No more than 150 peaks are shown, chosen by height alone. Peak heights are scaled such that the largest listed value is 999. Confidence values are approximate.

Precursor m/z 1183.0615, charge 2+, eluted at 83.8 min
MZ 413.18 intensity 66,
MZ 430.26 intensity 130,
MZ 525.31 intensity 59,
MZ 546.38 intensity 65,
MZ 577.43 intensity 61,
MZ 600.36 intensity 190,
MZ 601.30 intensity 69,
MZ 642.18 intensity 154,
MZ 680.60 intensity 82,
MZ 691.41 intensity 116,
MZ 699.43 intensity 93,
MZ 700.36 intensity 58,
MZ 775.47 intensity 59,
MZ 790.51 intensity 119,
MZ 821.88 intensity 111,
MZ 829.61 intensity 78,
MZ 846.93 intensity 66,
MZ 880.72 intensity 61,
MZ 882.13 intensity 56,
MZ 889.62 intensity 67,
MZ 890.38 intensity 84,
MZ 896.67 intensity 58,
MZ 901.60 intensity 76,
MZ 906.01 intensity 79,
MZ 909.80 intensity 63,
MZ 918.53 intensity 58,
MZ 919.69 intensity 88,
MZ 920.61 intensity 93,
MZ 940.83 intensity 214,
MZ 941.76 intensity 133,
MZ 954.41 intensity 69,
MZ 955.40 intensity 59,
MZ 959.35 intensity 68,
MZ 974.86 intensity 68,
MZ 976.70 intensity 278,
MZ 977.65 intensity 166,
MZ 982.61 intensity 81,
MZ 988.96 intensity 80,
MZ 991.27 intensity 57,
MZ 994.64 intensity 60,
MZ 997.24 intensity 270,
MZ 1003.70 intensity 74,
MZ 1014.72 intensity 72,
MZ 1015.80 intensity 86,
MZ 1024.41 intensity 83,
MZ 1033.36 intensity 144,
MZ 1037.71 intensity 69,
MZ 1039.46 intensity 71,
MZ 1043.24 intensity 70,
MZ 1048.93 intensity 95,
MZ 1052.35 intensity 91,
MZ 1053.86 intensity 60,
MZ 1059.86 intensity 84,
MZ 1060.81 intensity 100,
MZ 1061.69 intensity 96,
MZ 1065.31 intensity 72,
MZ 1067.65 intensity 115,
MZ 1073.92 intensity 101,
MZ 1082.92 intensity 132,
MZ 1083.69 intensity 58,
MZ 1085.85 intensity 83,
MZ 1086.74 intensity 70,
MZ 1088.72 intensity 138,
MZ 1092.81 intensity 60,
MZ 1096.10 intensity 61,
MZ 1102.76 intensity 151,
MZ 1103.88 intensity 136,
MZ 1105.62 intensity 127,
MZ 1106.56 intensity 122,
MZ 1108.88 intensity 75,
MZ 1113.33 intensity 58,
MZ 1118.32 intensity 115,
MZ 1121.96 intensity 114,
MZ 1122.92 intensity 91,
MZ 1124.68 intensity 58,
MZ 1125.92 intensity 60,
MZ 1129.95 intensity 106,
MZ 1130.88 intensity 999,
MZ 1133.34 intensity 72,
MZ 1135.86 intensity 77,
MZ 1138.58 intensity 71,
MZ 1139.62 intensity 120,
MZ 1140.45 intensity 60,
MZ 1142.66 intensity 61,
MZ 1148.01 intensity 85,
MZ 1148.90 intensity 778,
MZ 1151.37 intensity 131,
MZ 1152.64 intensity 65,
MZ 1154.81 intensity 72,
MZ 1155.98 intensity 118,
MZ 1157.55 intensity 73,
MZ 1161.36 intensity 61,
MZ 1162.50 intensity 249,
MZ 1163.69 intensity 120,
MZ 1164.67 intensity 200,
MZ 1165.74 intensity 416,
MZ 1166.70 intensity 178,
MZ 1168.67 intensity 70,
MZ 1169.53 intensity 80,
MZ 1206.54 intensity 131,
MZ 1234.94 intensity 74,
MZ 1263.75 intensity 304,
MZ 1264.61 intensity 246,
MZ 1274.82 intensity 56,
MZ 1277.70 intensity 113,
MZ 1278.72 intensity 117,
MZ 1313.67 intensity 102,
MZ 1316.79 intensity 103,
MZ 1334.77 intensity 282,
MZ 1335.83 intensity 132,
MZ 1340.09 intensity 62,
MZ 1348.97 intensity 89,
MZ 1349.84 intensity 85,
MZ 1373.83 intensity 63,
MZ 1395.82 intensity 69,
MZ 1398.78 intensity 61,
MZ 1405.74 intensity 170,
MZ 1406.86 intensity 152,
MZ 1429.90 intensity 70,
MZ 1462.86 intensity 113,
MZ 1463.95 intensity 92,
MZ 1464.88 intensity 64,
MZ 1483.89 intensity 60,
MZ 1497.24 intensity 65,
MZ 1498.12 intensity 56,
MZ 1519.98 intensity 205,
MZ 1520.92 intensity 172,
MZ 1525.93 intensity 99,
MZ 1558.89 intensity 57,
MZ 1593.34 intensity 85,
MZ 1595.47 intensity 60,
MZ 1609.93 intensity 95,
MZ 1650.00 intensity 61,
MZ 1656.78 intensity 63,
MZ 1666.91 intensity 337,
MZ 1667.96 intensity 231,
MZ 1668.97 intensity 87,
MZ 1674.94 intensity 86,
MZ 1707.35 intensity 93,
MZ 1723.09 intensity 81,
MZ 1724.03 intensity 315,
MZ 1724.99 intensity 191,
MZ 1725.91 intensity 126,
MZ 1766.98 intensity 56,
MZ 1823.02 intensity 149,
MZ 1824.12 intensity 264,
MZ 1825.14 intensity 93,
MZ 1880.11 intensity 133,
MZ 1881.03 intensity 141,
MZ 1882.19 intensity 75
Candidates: {"NEEIGVGFNAATGEWVNM(cam)IEK": "60%", "NEEIGVGFNAATGEWVNMIE(cam)K": "10%", "something else": "30%"}
Localization is not certain.
Precursor neutral mass: 2364.108 Da
What each peak is for the first candidate:
577.43,y4
691.41,y5
790.51,y6
976.70,y7
1105.62,y8
1162.50,y9
1263.75,y10
1334.77,y11
1405.74,y12
1519.98,y13
1666.91,y14
1724.03,y15
1823.02,y16
1880.11,y17
940.83,y17++
997.24,y18++
699.43,b7
1102.76,b11
1674.94,b16
1088.72,y8-NH3
1316.79,y11-H2O
525.31,b5-H2O
829.61,b8-NH3
1014.72,b10-NH3
1558.89,b15-NH3
1656.78,b16-H2O
977.65,y7 isotope
1163.69,y9 isotope
1264.61,y10 isotope
1335.83,y11 isotope
1406.86,y12 isotope
1520.92,y13 isotope
1667.96,y14 isotope
1724.99,y15 isotope
1881.03,y17 isotope

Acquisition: This sample is of Bacillus subtilis subsp. subtilis str. 168 origin. Conditions of this sample: strain: 168 trp+; material: cells (intracellular proteins); extract: Lys-C digest; method: LTQ Orbitrap Elite, CID. Precursor fragmentation: CID. Fragment masses are of low resolution, good to about 0.5 m/z.